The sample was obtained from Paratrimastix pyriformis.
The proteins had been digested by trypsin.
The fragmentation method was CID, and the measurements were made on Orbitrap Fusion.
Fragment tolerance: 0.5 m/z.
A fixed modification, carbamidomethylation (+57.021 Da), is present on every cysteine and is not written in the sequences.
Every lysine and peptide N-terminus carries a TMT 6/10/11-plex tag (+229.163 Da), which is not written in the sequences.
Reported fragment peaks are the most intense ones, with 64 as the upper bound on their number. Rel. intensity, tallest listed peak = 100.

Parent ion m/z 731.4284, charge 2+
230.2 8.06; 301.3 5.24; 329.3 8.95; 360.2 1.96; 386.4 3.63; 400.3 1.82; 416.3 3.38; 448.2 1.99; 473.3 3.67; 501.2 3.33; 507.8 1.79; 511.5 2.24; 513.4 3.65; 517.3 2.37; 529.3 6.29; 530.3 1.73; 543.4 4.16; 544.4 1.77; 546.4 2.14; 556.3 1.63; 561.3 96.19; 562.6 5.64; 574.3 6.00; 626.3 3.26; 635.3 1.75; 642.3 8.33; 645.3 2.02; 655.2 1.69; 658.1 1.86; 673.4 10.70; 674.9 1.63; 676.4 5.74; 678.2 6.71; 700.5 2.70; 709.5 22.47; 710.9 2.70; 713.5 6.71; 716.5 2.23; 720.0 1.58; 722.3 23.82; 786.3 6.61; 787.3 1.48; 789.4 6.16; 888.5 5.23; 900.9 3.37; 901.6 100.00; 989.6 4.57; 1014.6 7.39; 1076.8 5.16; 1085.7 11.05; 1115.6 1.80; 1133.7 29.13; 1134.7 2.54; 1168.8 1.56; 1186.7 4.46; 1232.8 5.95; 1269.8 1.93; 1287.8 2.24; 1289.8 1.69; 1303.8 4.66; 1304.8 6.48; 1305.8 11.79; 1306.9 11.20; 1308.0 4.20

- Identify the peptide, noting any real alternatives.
  VGSTVLDLATTR (confidence 0.99)

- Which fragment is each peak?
  b7 901.6; y5 561.3; y11 1133.7; parent-H2O++ 722.3; b9 1085.7; b5 673.4; b1 329.3; b8 1014.6; y7 789.4; b4 574.3; y6 676.4; a1 301.3; y8 888.5; y9 989.6; b10 1186.7; y5-H2O 543.4; b3 473.3; y11 isotope 1134.7; b11 1287.8; a4 546.4; y4 448.2; y11-H2O 1115.6; y5-H2O isotope 544.4